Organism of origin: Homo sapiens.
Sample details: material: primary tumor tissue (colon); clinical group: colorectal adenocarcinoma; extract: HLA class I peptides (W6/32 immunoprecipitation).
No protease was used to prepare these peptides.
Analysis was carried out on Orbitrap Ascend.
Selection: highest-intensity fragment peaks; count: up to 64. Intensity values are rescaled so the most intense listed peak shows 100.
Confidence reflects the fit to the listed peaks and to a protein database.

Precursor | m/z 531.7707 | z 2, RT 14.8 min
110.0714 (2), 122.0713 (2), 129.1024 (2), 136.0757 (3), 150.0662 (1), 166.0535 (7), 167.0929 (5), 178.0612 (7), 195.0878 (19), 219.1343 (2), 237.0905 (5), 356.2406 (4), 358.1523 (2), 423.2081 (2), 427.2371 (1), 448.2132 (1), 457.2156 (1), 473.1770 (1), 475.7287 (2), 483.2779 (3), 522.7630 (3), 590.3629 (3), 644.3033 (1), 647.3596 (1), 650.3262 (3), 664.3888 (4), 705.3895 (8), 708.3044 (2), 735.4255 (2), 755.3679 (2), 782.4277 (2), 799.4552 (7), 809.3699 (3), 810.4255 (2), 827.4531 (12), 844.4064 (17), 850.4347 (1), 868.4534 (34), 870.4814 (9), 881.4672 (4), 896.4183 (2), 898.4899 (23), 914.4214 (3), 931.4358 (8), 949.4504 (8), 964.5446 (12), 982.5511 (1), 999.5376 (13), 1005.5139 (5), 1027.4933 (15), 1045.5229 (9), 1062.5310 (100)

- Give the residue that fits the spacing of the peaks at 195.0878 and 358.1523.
  The residue mass of tyrosine (Y) is 163.0633, which matches the gap of 163.0645.

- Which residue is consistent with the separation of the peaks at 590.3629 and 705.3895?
  Taking the difference yields 115.0266, in agreement with aspartate (D), residue mass 115.0269.

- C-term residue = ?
  Leucine or isoleucine, L/I.

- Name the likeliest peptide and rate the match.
  GHYDRSKSL (0.99)

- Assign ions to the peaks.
  m/z 110.0714: imm. H
m/z 136.0757: imm. Y
m/z 167.0929: a2
m/z 195.0878: b2
m/z 219.1343: y2
m/z 237.0905: b4²⁺
m/z 358.1523: b3
m/z 457.2156: b8-H2O²⁺
m/z 473.1770: b4
m/z 522.7630: precursor-H2O²⁺
m/z 590.3629: y5
m/z 705.3895: y6
m/z 844.4064: b7
m/z 850.4347: y7-H2O
m/z 868.4534: y7
m/z 931.4358: b8
m/z 1005.5139: y8
m/z 1062.5310: precursor
Probably mixed in: RKAPPNYAM(ox) (2+), giving y1 166.0535, b3 356.2406, b6 664.3888, y6 708.3044, b7 827.4531, b8 898.4899